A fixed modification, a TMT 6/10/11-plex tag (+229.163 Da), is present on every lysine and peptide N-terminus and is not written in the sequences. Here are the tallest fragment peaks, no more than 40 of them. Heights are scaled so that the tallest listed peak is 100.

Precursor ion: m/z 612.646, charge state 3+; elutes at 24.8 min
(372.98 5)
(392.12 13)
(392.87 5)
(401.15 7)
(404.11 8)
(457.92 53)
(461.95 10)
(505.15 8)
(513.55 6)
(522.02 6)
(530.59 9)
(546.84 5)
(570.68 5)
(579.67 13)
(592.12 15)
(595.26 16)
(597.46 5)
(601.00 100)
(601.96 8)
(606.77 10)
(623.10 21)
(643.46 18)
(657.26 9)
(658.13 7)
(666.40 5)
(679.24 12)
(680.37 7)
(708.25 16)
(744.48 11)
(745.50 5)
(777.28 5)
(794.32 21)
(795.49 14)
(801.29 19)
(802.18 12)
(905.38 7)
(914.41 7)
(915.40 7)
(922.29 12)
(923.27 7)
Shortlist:
1) SNVLTGLQDSSTDNR (99%)
Molecular formula: C71[13C]4H127N22[15N]O30
Calculated mass: 1834.9224 Da
Intensity explained: 60%
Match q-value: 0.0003
Protein match: E3 SUMO-protein ligase CBX4 (CBX4, O00257)
Location: 90-104
Taxon: Homo sapiens
Observed mass: 1834.916 Da
Residues whose order the peaks leave open: S1-L4, D13-R15
Annotation:
(372.98 5) [none]
(392.12 13) [none]
(392.87 5) [none]
(401.15 7) [none]
(404.11 8) [y3]
(457.92 53) [b7++]
(461.95 10) [y8++]
(505.15 8) [y4]
(513.55 6) [none]
(522.02 6) [b8++]
(530.59 9) [none]
(546.84 5) [y10++]
(570.68 5) [none]
(579.67 13) [b9++]
(592.12 15) [y5]
(595.26 16) [none]
(597.46 5) [y11++]
(601.00 100) [none]
(601.96 8) [none]
(606.77 10) [precursor-H2O+++]
(623.10 21) [b10++]
(643.46 18) [b4]
(657.26 9) [b11-H2O++]
(658.13 7) [none]
(666.40 5) [b11++]
(679.24 12) [y6]
(680.37 7) [y6 M+1]
(708.25 16) [none]
(744.48 11) [b5]
(745.50 5) [b5 M+1]
(777.28 5) [y7-NH3]
(794.32 21) [y7]
(795.49 14) [y7 M+1]
(801.29 19) [b6]
(802.18 12) [b6 M+1]
(905.38 7) [none]
(914.41 7) [b7]
(915.40 7) [none]
(922.29 12) [y8]
(923.27 7) [y8 M+1]

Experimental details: The biological source of the sample is Homo sapiens. Biotin-labelled nuclear lysates enriched on streptavidin beads, on-bead LysC/trypsin digestion, TMT labelling, pooling, basic reversed-phase fractionation into 24 fractions; nanoLC on Accucore C18, Orbitrap Fusion with SPS-MS3 TMT quantification. Experimental condition: material: nuclear lysate; extract: streptavidin enrichment of biotin-tagged chromatin proteins. Proteins were cut into peptides with trypsin. These are CID spectra acquired on LTQ Orbitrap. Low-resolution MS/MS; allow 0.5 m/z on fragment masses.